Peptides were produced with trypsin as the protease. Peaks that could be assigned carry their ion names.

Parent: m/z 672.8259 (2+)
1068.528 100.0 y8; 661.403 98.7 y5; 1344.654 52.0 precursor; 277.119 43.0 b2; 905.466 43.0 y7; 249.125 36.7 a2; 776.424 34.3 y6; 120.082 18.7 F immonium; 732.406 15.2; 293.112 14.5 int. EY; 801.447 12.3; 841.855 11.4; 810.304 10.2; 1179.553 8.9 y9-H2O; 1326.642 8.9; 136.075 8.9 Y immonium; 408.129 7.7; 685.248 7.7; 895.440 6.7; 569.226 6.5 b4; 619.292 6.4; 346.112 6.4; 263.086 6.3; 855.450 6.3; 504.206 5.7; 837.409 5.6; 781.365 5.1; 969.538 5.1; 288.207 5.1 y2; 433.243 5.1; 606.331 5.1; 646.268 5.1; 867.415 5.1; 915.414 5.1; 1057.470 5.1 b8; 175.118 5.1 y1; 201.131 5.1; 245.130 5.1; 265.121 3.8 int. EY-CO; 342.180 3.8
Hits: {"FEYEDPYLIR": 0.99}
PTMs: none
Molecular formula: C64H89N13O19
Calculated mass: 1343.6398 Da
Matched intensity: 74%
Bonds covered: 6 of 9
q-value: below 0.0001